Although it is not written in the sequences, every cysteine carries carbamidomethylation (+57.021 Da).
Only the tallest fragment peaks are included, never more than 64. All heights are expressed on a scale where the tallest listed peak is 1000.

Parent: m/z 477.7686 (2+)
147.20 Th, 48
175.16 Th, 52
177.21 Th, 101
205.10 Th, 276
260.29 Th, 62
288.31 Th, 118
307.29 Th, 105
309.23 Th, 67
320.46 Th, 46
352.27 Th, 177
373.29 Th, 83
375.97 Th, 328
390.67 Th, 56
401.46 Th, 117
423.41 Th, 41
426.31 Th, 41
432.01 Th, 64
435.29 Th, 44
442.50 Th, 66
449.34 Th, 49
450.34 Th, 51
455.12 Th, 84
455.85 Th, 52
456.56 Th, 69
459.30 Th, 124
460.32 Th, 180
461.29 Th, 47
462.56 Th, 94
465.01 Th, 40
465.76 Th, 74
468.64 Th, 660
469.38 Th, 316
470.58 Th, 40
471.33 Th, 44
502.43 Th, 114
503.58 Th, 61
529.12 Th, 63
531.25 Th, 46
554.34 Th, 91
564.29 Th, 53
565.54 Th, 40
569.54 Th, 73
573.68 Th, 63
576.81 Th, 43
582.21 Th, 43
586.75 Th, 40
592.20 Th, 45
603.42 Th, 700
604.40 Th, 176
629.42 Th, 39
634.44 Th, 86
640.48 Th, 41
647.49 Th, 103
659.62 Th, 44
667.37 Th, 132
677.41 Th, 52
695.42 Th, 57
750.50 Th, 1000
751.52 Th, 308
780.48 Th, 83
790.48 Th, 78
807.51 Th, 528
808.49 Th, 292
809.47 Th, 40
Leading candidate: FGFTEILK [99%]
Molecular formula: C47H71N9O12
Calculated monoisotopic mass: 953.5222 Da
Share of listed intensity explained: 65%
Backbone bonds with an ion: 7 of 7
Precursor neutral mass: 953.523 Da
Residues whose order the peaks leave open: none
Peak labels: y1 = 147.20; y2 = 260.29; y3 = 373.29; y4 = 502.43; y5 = 603.42; y6 = 750.50; y6²⁺ = 375.97; y7 = 807.51; b2 = 205.10; b3 = 352.27; b5 = 582.21; b6 = 695.42; b7 = 808.49; b4-H2O = 435.29; b5-H2O = 564.29; b6-H2O = 677.41; a2 = 177.21; a5 = 554.34; a6 = 667.37; a7 = 780.48; parent-H2O²⁺ = 468.64; y5 isotope = 604.40; y6 isotope = 751.52; b7 isotope = 809.47

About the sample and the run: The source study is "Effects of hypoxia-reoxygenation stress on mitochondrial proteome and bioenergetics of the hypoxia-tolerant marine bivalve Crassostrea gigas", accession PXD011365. The specimen is from Magallana gigas. Sample details: material: gill mitochondria; extract: phosphoprotein-enriched mitochondrial proteins. Protease: trypsin. Expect fragment mass errors of up to 0.5 m/z.